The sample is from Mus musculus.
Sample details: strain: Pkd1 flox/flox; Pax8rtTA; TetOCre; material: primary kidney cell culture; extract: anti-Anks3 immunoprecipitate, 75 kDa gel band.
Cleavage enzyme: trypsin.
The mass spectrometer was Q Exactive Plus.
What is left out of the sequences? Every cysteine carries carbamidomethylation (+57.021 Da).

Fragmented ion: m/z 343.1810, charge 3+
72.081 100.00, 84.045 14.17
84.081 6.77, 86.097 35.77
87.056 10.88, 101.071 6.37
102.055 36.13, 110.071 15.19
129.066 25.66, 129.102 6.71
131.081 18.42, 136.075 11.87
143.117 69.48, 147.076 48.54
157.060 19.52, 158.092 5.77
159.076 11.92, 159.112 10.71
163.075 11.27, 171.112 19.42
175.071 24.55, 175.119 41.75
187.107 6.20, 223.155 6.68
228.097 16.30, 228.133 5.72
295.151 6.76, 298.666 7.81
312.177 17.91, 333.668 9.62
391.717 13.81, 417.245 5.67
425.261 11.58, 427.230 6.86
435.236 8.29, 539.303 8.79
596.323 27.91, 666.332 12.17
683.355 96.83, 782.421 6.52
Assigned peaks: 175.119 y1; 312.177 y2; 425.261 y3; 539.303 y4; 596.323 y5; 298.666 y5^2; 683.355 y6; 782.421 y7; 391.717 y7^2; 427.230 y8^2; 175.071 b2; 158.092 y1-NH3; 295.151 y2-NH3; 666.332 y6-NH3; 333.668 y6-NH3^2; 157.060 b2-H2O; 228.097 b3-H2O; 147.076 a2; 131.081 internal SA-CO; 143.117 internal AV-CO; 159.076 internal SA; 159.112 internal VS-CO; 171.112 internal AV; 187.107 internal VS; 228.133 internal NL; 72.081 V immonium; 86.097 L/I immonium; 87.056 N immonium; 110.071 H immonium
Proposed peptide: SSAVSGNLHR
Certainty: very high
Not ruled out: none in contention
Modified residues: none | Formula: C41H70N16O15 | Calculated monoisotopic mass: 1026.5207 Da | Error: +0.5 ppm | Matched intensity: 83% | Bond coverage: 8 of 9 | Protein's organism: Mus musculus | Precursor neutral mass: 1026.521 Da | Order taken from the database: none